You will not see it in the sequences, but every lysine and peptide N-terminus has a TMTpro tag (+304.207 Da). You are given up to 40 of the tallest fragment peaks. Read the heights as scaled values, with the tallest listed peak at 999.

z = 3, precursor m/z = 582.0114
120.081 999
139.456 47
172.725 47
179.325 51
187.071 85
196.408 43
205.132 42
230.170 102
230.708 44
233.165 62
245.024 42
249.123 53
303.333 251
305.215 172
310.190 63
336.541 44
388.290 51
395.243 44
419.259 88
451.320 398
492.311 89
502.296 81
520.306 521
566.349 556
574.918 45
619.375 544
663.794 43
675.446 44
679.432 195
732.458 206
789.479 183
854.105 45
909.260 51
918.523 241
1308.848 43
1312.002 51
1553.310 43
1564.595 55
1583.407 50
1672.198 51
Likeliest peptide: NTVLGEFIDK
Confidence: high
Lower-ranked matches: none found
Modifications: only the fixed ones
Elemental formula: C67[13C]14H132N14[15N]4O23
Share of listed intensity explained: 74%
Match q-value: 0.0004
Source protein: Pyridoxal phosphate phosphatase PHOSPHO2 (Phospho2, Q66HC4)
Position in protein: 154-163
Residues the ladder does not order: none
Peaks accounted for:
120.081 999 imm(F)
139.456 47 unknown
172.725 47 unknown
179.325 51 unknown
187.071 85 internal-GE
196.408 43 unknown
205.132 42 unknown
230.170 102 unknown
230.708 44 unknown
233.165 62 unknown
245.024 42 unknown
249.123 53 unknown
303.333 251 unknown
305.215 172 tag ion
310.190 63 unknown
336.541 44 unknown
388.290 51 unknown
395.243 44 unknown
419.259 88 b1
451.320 398 y1
492.311 89 a2
502.296 81 b2-18
520.306 521 b2
566.349 556 y2
574.918 45 unknown
619.375 544 b3
663.794 43 unknown
675.446 44 unknown
679.432 195 y3
732.458 206 b4
789.479 183 b5
854.105 45 unknown
909.260 51 unknown
918.523 241 b6
1308.848 43 unknown
1312.002 51 unknown
1553.310 43 unknown
1564.595 55 unknown
1583.407 50 unknown
1672.198 51 unknown

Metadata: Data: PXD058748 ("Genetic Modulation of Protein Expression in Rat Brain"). Species: Rattus norvegicus. The protease here was trypsin. Spectra from Orbitrap Fusion, fragmentation method HCD.